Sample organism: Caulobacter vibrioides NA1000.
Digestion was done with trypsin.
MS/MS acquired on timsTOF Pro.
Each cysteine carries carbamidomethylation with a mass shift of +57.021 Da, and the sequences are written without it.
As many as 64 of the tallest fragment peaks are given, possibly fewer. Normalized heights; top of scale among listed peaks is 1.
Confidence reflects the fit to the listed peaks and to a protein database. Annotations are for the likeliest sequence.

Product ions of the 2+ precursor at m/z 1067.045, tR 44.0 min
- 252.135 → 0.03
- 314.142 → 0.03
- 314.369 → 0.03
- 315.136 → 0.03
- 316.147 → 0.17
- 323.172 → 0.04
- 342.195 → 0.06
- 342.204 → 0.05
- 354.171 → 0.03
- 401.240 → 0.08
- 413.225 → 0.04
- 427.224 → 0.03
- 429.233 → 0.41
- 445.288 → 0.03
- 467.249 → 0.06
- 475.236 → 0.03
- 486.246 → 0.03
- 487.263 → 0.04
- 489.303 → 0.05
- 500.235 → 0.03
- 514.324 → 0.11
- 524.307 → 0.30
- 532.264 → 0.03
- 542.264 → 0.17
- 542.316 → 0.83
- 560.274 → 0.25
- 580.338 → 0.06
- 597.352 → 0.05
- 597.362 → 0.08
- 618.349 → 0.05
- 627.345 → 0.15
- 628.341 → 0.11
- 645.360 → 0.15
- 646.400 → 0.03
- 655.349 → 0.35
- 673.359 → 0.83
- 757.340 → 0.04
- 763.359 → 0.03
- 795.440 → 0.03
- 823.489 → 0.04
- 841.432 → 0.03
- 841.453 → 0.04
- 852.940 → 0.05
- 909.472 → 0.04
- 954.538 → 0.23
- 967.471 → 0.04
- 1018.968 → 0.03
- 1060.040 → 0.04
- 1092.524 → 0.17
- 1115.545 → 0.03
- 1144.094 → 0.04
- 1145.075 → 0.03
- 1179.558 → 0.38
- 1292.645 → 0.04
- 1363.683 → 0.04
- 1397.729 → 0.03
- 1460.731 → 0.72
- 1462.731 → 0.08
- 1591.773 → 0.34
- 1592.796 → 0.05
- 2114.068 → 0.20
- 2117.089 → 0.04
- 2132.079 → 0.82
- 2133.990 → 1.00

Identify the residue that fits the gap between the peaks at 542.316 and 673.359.
The gap equals 131.043 and corresponds to methionine (M), which has a residue mass of 131.040.

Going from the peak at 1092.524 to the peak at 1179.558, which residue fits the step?
Gap of 87.034 observed, consistent with residue mass 87.032 for serine (S).

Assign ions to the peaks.
489.30 = y5 | 618.35 = y6 | 1092.52 = y10 | 1179.56 = y11 | 1292.65 = y12 | 1363.68 = y13 | 1460.73 = y14 | 1591.77 = y15 | 852.94 = y16^2+ | 909.47 = y17^2+ | 316.15 = b3 | 429.23 = b4 | 542.32 = b5 | 673.36 = b6 | 841.45 = b8 | 954.54 = b9 | 524.31 = b5-H2O | 655.35 = b6-H2O | 401.24 = a4 | 514.32 = a5 | 342.20 = int(IDI) | 413.23 = int(LMPA)

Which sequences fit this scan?
#1 SIDILMPALSPTM(ox)EEGTLAK | 99%

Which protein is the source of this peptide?
Acetyltransferase component of pyruvate dehydrogenase complex (CCNA_01803, A0A0H3C893), residues 2 to 21.